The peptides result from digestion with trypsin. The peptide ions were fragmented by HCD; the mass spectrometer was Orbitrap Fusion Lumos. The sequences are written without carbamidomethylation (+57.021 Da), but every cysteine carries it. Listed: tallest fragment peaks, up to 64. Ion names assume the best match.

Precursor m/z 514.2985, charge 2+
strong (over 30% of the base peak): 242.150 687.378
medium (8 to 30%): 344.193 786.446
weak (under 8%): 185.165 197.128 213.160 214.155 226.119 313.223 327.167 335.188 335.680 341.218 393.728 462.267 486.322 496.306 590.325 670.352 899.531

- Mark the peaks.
  - 462.267: y4
- 590.325: y5
- 687.378: y6
- 344.193: y6++
- 786.446: y7
- 393.728: y7++
- 899.531: y8
- 242.150: b3
- 341.218: b4
- 670.352: y6-NH3
- 335.188: y6-H2O++
- 335.680: y6-NH3++
- 214.155: a3
- 313.223: a4
- 185.165: IV-CO internal
- 197.128: VP internal
- 213.160: IV internal
- 226.119: PQ internal
- 327.167: PQT internal

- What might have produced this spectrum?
  GAIVPQTSVR
Estimated probability: 0.99
Competing matches: none found

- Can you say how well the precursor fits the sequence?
  That is an error of +0.2 ppm, since the calculated m/z is 514.2984.

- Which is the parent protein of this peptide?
  Ribosomal protein L19 (CTHT_0047080, G0S9T3, Chaetomium thermophilum), residues 1079 to 1088.